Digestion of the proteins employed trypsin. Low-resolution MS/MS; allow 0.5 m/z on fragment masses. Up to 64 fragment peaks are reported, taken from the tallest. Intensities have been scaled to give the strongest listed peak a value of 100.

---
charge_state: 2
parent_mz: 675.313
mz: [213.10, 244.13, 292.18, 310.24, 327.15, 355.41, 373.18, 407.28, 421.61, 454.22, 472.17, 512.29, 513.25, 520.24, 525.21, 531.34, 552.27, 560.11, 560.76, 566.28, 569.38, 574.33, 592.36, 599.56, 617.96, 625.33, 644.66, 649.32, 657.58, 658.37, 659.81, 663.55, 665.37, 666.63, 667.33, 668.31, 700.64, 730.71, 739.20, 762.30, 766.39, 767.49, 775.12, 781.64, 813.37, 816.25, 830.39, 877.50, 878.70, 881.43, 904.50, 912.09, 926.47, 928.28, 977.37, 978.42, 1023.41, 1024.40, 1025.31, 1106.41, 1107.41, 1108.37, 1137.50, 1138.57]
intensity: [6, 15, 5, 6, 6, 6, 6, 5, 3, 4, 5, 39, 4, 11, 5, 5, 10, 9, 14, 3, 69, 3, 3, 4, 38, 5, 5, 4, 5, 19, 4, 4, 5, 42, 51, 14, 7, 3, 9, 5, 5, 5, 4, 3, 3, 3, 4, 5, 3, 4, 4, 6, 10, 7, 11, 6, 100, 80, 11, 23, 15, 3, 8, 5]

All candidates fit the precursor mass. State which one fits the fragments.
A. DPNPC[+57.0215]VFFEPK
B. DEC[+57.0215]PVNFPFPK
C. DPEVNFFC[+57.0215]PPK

The answer is A, DPNPC[+57.0215]VFFEPK. Matched ions (b and y): 16 for A, 3 for B and 6 for C.

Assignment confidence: 99%
Assignments:
213.10 b(2)
244.13 y(2)
327.15 b(3)
373.18 y(3)
512.29 y(8)^2
520.24 y(4)
560.76 y(9)-H2O^2 or y(9)-NH3^2
569.38 y(9)^2
617.96 y(10)^2
649.32 y(5)-H2O
666.63 prec-H2O^2
667.33 y(5)
668.31 y(5) iso1
766.39 y(6)
813.37 b(7)-NH3
830.39 b(7)
926.47 y(7)
977.37 b(8)
978.42 b(8) iso1
1023.41 y(8)
1024.40 y(8) iso1
1106.41 b(9)
1107.41 b(9) iso1
1137.50 y(9)
1138.57 y(9) iso1